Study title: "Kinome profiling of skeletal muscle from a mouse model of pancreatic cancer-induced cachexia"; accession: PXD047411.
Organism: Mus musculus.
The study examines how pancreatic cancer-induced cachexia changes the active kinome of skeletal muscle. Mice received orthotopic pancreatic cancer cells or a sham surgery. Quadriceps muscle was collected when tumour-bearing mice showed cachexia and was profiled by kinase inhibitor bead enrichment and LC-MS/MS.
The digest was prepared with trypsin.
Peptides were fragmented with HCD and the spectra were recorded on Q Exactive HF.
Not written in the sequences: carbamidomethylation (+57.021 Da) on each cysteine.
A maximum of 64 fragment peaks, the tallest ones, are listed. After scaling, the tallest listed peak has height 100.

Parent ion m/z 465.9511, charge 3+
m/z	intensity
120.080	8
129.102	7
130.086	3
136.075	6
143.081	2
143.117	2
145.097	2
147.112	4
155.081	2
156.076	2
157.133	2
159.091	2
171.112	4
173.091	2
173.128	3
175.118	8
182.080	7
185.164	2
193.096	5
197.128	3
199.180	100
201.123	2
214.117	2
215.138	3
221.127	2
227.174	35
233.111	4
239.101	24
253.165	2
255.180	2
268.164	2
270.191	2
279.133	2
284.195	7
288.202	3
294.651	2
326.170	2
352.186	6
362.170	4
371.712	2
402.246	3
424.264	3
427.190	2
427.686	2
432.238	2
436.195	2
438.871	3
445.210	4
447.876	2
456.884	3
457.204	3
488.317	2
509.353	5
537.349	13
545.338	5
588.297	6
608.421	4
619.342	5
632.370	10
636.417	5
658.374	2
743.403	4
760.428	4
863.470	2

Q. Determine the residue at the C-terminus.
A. It is arginine (R).

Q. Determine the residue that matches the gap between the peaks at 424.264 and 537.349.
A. The interval measures 113.085 and matches leucine or isoleucine (L/I), residue mass 113.084.

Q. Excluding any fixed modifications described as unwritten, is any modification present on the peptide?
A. The answer is no.

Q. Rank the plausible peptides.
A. LRPGIVQSGSIIR, firm, 99%

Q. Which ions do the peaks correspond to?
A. 175.118: y1 +R, 288.202: y2 +I, 488.317: y4 +SI, 545.338: y5 +G, 632.370: y6 +S, 760.428: y7 +Q, 270.191: b2 +LR, 424.264: b4 +PG, 537.349: b5 +I, 636.417: b6 +V, 743.403: y7-NH3, 371.712: y7-H2O++, 253.165: b2-NH3, 509.353: a5, 608.421: a6

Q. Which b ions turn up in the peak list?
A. b2, b4, b5 and b6.